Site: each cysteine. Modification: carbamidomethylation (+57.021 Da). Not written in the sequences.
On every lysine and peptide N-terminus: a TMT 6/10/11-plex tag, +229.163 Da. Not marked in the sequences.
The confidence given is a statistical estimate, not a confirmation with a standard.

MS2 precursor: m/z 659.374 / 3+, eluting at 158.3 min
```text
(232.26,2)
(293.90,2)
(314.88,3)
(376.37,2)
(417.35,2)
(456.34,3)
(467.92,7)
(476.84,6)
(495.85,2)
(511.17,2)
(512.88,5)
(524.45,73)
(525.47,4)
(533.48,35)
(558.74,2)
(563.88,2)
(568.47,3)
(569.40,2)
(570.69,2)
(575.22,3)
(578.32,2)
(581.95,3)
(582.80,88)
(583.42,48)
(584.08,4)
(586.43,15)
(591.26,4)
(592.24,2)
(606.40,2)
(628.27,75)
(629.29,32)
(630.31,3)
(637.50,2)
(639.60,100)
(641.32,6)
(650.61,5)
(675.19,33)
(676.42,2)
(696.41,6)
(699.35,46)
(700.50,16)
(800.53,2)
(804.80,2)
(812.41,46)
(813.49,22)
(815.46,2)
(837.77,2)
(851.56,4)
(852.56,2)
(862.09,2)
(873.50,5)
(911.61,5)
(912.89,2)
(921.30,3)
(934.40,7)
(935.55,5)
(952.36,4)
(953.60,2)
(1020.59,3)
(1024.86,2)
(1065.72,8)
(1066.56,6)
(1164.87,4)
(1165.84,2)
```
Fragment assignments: y6 at 628.27, y6++ at 314.88, y7 at 699.35, y8 at 812.41, y9 at 911.61, y9++ at 456.34, y10++ at 512.88, b3 at 591.26, b5 at 851.56, b6 at 952.36, b7++ at 533.48, b8++ at 582.80, b9++ at 639.60, b10++ at 675.19, b6-H2O at 934.40, b3 iso1 at 592.24, y6 iso1 at 629.29, y7 iso1 at 700.50, y8 iso1 at 813.49, b5 iso1 at 852.56, b6-H2O iso1 at 935.55
Hits:
1. VFDPYTLVIAPDLAGR | 99%
Modifications: only the fixed ones
Calculated monoisotopic mass: 1975.0982 Da
Explained intensity: 68%
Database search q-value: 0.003
Protein's organism: Paratrimastix pyriformis
Neutral mass: 1975.100 Da

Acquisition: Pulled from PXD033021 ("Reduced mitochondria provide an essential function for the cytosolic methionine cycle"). Source species: Paratrimastix pyriformis. Recorded for this sample: material: cells; tmt channels: differential centrifugation subcellular fractions (LOPIT). The digestion used trypsin. Instrument: Orbitrap Fusion; fragmentation: CID. Fragment tolerance: 0.5 m/z.